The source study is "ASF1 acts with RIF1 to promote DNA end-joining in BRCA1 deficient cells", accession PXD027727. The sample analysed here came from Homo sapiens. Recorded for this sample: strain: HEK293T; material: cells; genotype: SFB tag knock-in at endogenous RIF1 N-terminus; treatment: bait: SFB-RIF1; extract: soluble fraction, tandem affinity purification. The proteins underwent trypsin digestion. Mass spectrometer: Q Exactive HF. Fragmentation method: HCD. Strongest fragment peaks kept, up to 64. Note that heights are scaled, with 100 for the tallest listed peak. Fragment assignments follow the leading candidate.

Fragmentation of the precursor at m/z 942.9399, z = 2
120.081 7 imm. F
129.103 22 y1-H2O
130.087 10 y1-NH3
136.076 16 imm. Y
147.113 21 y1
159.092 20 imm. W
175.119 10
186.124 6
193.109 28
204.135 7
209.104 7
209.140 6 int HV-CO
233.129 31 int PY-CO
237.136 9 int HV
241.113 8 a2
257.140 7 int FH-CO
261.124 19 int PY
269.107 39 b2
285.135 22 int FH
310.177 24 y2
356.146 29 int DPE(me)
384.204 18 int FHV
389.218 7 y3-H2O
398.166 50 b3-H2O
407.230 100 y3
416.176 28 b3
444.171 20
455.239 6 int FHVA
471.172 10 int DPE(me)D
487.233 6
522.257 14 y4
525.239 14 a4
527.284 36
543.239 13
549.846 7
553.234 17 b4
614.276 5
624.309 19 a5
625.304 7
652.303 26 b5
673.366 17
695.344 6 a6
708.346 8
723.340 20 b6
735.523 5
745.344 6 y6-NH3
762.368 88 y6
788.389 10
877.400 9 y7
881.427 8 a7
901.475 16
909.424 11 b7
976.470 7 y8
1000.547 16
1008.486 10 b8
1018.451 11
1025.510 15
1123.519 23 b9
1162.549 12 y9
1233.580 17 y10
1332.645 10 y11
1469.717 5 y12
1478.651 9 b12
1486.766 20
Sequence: HMFHVAWVDPE(me)DPYK (85%)
Mods: methylation on E11
Calculated monoisotopic mass: 1883.8665 Da
Intensity explained: 76%
Bonds covered: 12 of 14
Protein: Acetyl-CoA carboxylase 1 (ACACA, Q13085)
Order not shown by the fragments: H1-M2, P10-E11